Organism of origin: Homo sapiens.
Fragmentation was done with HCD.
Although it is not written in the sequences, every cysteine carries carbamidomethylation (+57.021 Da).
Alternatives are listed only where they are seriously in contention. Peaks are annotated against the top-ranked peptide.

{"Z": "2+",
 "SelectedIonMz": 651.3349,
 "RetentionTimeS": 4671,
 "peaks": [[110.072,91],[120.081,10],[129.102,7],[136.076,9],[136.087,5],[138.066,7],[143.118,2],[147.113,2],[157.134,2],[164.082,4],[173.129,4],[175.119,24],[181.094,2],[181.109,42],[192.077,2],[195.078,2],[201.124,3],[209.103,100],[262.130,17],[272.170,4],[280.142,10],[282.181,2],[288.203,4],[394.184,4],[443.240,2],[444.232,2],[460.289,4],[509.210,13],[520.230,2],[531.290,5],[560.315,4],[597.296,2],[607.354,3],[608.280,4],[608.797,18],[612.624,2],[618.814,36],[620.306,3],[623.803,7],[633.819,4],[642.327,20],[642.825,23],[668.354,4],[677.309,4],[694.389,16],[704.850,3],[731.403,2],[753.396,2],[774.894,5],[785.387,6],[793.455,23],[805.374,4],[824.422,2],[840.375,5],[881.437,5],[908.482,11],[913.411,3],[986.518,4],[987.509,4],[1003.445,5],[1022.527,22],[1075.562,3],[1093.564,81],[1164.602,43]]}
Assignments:
y(1): 175.12
y(2): 288.20
y(4): 460.29
y(5): 607.35
y(6): 694.39
y(7): 793.46
y(8): 908.48
y(9): 1022.53
y(10): 1093.56
y(11): 1164.60
b(2): 209.10
b(3): 280.14
b(4): 394.18
b(5): 509.21
b(6): 608.28
b(9): 913.41
y(10)-H2O: 1075.56
b(3)-H2O: 262.13
a(2): 181.11
precursor-H2O++: 642.33
precursor-NH3++: 642.83
imm H: 110.07
imm F: 120.08
Putative IDs:
* HAANDVSFATIR	99%
Mods: none
Explained intensity: 75%
Taxon: Homo sapiens
Observed mass: 1300.655 Da